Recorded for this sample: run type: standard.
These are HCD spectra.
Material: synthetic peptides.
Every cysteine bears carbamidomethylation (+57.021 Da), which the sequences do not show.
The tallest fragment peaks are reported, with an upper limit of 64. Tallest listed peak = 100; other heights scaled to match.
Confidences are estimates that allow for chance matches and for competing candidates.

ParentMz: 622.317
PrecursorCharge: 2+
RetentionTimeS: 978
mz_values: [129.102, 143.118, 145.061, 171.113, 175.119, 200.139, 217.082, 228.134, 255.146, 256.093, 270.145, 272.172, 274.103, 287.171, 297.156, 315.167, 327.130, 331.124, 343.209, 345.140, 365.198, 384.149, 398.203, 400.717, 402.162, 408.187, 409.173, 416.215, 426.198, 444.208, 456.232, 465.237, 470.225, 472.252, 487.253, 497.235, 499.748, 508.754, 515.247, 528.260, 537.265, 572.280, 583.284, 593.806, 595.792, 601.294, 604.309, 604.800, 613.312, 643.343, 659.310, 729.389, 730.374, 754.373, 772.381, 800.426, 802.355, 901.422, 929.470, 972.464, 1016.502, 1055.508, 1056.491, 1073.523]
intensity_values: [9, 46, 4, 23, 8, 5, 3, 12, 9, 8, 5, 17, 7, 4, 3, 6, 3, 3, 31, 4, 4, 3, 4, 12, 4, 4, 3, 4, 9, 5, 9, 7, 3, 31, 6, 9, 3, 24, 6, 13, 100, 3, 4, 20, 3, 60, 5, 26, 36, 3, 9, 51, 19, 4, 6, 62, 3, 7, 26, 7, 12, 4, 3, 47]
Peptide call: GLGSEAKEEAPR
Confidence: near certain
Intensity explained: 88%
Bonds covered: 11 of 11
Order not shown by the fragments: none
Peak annotations: 537.27 = y10^2+, 800.43 = y7, 601.29 = y5, 729.39 = y6, 1073.52 = y10, 143.12 = a2, 613.31 = parent-H2O^2+, 472.25 = y4, 343.21 = y3, 929.47 = y8, 508.75 = y9^2+, 171.11 = b2, 593.81 = y11^2+, 272.17 = y2, 528.26 = y10-H2O^2+, 228.13 = b3, 1016.50 = y9, 400.72 = y7^2+, 255.15 = y2-NH3, 497.24 = b6-H2O, 456.23 = y8-H2O^2+, 426.20 = b5-H2O, 175.12 = y1, 256.09 = internal-GSE-H2O, 901.42 = b9, 274.10 = internal-GSE, 465.24 = y8^2+, 972.46 = b10, 772.38 = b8, 315.17 = b4, 487.25 = a6, 515.25 = b6, 444.21 = b5, 200.14 = a3, 345.14 = internal-GSEA, 365.20 = y6^2+, 145.06 = internal-GS, 416.22 = a5, 754.37 = b8-H2O, 1055.51 = y10-H2O, 583.28 = y5-H2O, 287.17 = a4, 217.08 = internal-SE, 297.16 = b4-H2O, 499.75 = y9-H2O^2+, 1056.49 = y10-NH3, 643.34 = b7